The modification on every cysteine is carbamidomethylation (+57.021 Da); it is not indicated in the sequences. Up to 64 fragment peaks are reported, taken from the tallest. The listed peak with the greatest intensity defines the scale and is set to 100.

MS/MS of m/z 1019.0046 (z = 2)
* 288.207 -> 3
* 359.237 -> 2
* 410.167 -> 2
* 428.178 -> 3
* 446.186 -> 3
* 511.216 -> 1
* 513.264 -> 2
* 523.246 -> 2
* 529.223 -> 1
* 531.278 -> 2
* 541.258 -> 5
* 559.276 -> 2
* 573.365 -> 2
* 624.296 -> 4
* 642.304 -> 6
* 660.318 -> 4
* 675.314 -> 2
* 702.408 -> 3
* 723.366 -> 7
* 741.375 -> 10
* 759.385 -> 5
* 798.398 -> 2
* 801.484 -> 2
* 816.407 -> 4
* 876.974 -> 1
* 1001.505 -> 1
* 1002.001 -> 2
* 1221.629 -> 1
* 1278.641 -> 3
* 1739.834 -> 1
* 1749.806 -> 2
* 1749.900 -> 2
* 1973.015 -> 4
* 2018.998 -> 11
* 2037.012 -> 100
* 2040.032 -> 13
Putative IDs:
- EGTGTLTVGGTM(ox)DVETLALR, probability 0.99
Modified residues: oxidation on M12; Formula: C84H145N23O33S; Theoretical neutral mass: 2036.0096 Da; Error: -7.3 ppm; Cleavages seen: 11 of 19; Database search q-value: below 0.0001; Stretches of unproven order: E1-T3, G4-T5, G10-D13, T16-L17, L19-R20
Explained peaks: y2 = 288.21 | y3 = 359.24 | b5-H2O = 428.18 | b5 = 446.19 | a6 = 531.28 | b6-H2O = 541.26 | b6 = 559.28 | y5 = 573.37 | b7-H2O = 642.30 | b7 = 660.32 | y6 = 702.41 | b8-H2O = 741.38 | b8 = 759.39 | b9-H2O = 798.40 | y7 = 801.48 | b9 = 816.41 | y11 = 1221.63 | y12 = 1278.64 | b18 = 1749.81 | y17 = 1749.90 | prec = 2037.01

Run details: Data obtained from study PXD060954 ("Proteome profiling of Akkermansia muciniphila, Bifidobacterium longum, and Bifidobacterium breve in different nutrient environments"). Sampled organism(s): Akkermansia muciniphila ATCC BAA-835. Experimental condition: strain: ATCC BAA-835; treatment: monoculture; medium: BHI base medium; material: cell pellet; time: 24 h. Proteins were cut into peptides with trypsin. Spectra from timsTOF Pro.